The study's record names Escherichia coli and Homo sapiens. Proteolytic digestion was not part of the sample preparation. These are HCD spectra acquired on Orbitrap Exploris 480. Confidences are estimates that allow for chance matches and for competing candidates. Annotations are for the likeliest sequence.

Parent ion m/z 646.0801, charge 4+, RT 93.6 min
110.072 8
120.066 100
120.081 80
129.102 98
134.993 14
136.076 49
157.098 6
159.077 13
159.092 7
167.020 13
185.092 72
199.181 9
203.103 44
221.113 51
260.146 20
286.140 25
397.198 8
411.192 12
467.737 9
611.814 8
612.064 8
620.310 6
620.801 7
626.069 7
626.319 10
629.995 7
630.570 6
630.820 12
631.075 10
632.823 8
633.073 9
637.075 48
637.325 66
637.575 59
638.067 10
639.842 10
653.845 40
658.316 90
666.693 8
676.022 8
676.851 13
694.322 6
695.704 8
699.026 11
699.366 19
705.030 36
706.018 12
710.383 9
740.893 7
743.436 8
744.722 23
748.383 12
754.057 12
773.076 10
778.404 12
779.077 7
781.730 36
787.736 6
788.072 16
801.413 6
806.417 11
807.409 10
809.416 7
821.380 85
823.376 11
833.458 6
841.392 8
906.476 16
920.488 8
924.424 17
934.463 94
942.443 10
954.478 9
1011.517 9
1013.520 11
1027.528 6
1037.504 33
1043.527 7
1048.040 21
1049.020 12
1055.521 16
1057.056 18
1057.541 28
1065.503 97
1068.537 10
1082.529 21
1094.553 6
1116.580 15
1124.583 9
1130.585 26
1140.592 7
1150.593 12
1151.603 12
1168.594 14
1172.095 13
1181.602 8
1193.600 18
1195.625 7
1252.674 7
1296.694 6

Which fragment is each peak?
{"120.066": "y1", "1065.503": "b9", "934.463": "b8", "658.316": "b6", "821.380": "b7", "120.081": "immonium F", "221.113": "y2", "136.076": "immonium Y", "203.103": "y2-H2O", "653.845": "b11^2", "705.030": "b18^3", "1037.504": "a9", "1130.585": "b19^2", "1048.040": "b18-H2O^2", "1193.600": "b10", "788.072": "b20^3 isotope", "1172.095": "b20-H2O^2", "411.192": "b7^2", "754.057": "b19^3", "1013.520": "b17^2", "710.383": "b12^2", "467.737": "b8^2", "676.022": "b17^3", "787.736": "b20^3"}

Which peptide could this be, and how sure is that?
GRDLTDYLMKILTERGYSFTTT, high